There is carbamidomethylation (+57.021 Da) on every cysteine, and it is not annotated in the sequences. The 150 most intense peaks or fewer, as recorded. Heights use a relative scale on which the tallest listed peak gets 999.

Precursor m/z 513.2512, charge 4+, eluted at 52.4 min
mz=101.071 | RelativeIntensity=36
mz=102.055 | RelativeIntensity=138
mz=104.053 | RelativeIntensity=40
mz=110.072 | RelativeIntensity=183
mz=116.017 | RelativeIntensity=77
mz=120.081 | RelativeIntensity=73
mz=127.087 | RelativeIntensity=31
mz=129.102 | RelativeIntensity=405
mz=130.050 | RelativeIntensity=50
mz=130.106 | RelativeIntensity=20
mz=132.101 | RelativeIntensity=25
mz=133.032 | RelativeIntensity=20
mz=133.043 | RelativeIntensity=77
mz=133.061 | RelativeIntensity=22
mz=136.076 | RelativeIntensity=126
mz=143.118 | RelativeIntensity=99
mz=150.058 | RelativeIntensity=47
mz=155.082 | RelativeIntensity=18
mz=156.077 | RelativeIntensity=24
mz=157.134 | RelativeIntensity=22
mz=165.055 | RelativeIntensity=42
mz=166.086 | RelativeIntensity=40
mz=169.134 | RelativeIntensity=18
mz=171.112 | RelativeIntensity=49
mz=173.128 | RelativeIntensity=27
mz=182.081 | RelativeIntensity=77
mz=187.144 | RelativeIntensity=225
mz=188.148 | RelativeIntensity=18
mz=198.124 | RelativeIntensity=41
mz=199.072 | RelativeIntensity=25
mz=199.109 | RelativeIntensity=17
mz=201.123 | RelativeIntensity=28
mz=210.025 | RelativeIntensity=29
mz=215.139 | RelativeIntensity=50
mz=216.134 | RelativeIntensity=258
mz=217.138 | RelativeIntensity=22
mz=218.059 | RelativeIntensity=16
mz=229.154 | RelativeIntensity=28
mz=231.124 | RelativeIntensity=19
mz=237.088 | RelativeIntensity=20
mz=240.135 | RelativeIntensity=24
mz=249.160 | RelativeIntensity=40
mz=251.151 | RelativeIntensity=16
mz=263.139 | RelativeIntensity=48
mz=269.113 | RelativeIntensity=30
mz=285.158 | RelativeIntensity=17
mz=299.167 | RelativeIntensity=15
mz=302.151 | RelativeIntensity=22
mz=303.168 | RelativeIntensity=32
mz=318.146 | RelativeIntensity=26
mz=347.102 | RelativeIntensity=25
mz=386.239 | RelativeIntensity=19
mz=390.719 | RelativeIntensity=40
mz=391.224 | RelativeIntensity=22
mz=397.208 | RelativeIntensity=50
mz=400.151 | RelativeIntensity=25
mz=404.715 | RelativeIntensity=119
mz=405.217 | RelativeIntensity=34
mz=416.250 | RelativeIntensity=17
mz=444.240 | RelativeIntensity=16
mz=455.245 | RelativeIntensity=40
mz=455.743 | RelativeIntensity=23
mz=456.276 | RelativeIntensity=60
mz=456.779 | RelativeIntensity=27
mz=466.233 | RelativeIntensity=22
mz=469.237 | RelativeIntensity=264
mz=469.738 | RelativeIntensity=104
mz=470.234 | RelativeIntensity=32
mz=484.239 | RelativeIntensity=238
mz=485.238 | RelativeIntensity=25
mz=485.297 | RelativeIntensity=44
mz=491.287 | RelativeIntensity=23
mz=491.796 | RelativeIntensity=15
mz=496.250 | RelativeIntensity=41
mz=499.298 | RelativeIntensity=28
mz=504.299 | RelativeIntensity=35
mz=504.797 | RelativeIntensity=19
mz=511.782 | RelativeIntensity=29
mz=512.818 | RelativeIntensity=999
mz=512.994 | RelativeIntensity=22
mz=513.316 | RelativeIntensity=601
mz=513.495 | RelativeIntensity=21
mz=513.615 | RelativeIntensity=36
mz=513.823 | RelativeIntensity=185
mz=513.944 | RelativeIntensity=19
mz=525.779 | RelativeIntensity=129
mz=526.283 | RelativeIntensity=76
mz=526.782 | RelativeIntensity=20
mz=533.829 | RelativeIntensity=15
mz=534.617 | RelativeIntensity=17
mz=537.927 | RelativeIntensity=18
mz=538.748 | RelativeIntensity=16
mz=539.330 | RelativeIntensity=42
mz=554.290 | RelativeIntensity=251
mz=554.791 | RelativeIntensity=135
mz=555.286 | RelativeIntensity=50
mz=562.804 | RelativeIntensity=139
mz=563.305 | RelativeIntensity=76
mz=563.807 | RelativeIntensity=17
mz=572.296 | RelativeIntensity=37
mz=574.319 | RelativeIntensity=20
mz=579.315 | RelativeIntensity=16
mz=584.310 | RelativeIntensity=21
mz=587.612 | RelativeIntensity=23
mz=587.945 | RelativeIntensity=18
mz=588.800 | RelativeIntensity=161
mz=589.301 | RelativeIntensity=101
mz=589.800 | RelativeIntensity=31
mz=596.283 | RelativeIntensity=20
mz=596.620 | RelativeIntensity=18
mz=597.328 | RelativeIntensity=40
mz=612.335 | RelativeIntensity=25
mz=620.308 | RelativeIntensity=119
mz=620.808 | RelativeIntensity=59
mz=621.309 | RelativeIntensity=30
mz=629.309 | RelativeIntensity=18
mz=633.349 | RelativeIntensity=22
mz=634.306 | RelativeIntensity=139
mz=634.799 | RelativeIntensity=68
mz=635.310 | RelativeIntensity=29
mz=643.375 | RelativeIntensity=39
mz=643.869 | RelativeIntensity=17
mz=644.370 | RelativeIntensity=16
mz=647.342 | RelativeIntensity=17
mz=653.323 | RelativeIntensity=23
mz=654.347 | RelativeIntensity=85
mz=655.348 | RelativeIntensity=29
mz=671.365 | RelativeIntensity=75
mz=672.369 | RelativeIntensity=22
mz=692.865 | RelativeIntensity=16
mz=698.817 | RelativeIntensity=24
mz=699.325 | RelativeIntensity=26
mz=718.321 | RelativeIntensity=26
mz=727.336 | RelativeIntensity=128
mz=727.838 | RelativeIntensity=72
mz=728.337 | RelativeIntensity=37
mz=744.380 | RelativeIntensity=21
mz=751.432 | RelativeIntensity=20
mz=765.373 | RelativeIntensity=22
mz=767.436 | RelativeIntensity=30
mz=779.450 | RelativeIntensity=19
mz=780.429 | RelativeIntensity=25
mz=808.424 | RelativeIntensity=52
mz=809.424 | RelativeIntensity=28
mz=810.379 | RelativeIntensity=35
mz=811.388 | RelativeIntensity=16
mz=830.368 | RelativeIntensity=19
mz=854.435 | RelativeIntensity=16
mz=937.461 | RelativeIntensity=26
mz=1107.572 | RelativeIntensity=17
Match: GRMVQVHELGCEGISKSY
Match probability: 0.99
Chemical formula: C86H140N26O28S2
Bond coverage: 14 of 17
From protein: Protein transport protein Sec23A (SEC23A, Q15436)
Position in protein: 170-187
Residues whose order the peaks leave open: G1-V4
Ions assigned: 101.071 (imm Q), 102.055 (imm E), 104.053 (imm M), 110.072 (imm H), 133.043 (imm C(cam)), 136.076 (imm Y), 182.081 (y1), 199.109 (y3^2), 269.113 (y2), 285.158 (internal SKS-H2O), 299.167 (y5^2), 303.168 (internal SKS), 347.102 (internal GCE), 386.239 (internal GISK), 397.208 (y3), 404.715 (b7^2), 405.217 (b7^2 M+1), 416.250 (internal ISKS), 444.240 (b4), 466.233 (y4-H2O), 469.237 (b8^2), 469.738 (b8^2 M+1), 484.239 (y4), 485.238 (y4 M+1), 525.779 (b9^2), 526.283 (b9^2 M+1), 526.782 (b9^2 M+2), 554.290 (b10^2), 554.791 (b10^2 M+1), 572.296 (b5), 579.315 (y5-H2O), 597.328 (y5), 634.306 (b11^2), 643.375 (a6), 654.347 (y6), 655.348 (y6 M+1), 671.365 (b6), 672.369 (b6 M+1), 727.336 (b13^2), 727.838 (b13^2 M+1), 728.337 (b13^2 M+2), 765.373 (y7-H2O), 780.429 (a7), 808.424 (b7), 809.424 (b7 M+1), 937.461 (b8), 1107.572 (b10)

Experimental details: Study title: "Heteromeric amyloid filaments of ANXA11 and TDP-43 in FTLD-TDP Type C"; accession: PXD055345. The material is from Homo sapiens. Sample conditions: material: prefrontal cortex, sarkosyl-insoluble filament extract; clinical group: FTLD-TDP type C; extract: sarkosyl-insoluble, chymotrypsin digest; fraction: 3. Digest: chymotrypsin. The spectra come from Q Exactive Plus, and fragmentation was by HCD.